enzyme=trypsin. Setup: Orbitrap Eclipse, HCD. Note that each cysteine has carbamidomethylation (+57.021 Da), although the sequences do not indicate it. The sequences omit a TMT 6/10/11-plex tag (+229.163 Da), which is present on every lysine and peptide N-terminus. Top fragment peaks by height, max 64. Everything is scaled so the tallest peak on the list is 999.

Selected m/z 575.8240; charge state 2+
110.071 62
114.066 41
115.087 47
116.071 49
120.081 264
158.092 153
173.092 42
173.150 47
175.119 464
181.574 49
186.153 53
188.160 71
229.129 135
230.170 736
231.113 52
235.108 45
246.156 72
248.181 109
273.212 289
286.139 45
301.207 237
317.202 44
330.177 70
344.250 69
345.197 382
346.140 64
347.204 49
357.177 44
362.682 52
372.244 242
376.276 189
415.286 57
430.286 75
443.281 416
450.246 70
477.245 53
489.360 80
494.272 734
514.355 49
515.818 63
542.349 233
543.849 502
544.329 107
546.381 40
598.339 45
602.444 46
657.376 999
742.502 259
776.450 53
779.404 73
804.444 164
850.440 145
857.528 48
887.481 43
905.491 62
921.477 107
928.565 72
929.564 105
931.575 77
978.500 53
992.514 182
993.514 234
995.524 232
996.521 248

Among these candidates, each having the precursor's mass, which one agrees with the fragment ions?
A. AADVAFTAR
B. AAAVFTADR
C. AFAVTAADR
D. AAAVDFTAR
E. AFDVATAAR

D, AAAVDFTAR. Count the b and y ions that match: 11 for A, 7 for B, 3 for C, 13 for D and 5 for E.

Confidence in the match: secure
Peak identities:
175.12 → y1+ +R
246.16 → y2+ +A
347.20 → y3+ +T
494.27 → y4+ +F
779.40 → y7+ +AVD
850.44 → y8+ +A
301.21 → b1+ +A
372.24 → b2+ +A
443.28 → b3+ +A
542.35 → b4+ +V
657.38 → b5+ +D
804.44 → b6+ +F
905.49 → b7+ +T
158.09 → y1-NH3+
229.13 → y2-NH3+
330.18 → y3-NH3+
477.25 → y4-NH3+
887.48 → b7-H2O+
273.21 → a1+
344.25 → a2+
415.29 → a3+
514.36 → a4+
776.45 → a6+
173.09 → internal-TA
286.14 → internal-AVD
357.18 → internal-AAVD
120.08 → imm(F)
230.17 → whole tag